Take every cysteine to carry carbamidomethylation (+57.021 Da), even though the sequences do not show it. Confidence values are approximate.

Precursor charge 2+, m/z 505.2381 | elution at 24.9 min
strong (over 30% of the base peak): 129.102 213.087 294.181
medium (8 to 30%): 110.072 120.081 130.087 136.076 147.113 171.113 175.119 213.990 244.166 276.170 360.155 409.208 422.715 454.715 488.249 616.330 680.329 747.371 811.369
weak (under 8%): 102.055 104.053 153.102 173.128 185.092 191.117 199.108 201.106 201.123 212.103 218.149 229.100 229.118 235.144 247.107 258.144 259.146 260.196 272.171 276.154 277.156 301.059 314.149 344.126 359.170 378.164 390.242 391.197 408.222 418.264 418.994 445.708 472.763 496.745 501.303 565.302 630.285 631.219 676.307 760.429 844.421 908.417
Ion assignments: y1 (147.11) | y2 (260.20) | y4 (418.26) | y5 (565.30) | y6 (680.33) | y7 (811.37) | y8 (908.42) | y8^2 (454.72) | b2 (199.11) | y1-H2O (129.10) | y1-NH3 (130.09) | y4-NH3^2 (201.12) | y5-CH4SO (501.30) | y6-CH4SO (616.33) | y7-CH4SO (747.37) | y8-CH4SO (844.42) | y8-CH4SO^2 (422.72) | y8-H2O^2 (445.71) | b6-H2O (631.22) | a2 (171.11) | internal PMD (344.13) | imm(M) (104.05)
Putative peptide: TPMDM[Oxidation]GTIK
Chance of being right: 0.99
Modifications: oxidation on M5 | Calculated mass: 1008.4620 Da | Mass error: -0.4 ppm | Backbone bonds with an ion: 7 of 8 | Protein's organism: Homo sapiens

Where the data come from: Digested with trypsin. Fragmentation was carried out by HCD.